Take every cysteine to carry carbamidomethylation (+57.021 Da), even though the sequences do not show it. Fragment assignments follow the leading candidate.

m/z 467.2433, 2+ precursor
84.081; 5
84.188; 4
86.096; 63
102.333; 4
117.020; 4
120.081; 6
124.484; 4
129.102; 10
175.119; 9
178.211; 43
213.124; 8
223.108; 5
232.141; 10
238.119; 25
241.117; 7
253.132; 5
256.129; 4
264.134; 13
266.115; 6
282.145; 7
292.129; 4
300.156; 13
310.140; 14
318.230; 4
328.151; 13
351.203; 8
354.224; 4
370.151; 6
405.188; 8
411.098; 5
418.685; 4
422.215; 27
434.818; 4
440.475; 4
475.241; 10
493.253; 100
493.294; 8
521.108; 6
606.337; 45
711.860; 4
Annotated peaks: nothing assigned
Leading candidate: none found
Neutral mass: 932.472 Da

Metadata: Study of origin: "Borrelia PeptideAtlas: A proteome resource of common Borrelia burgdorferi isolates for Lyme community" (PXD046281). The sample is from Borreliella burgdorferi. Sample details: run type: fraction series; strain: B31-5A4; extract: total proteome, high pH reversed-phase fractionation; fraction: fraction 11.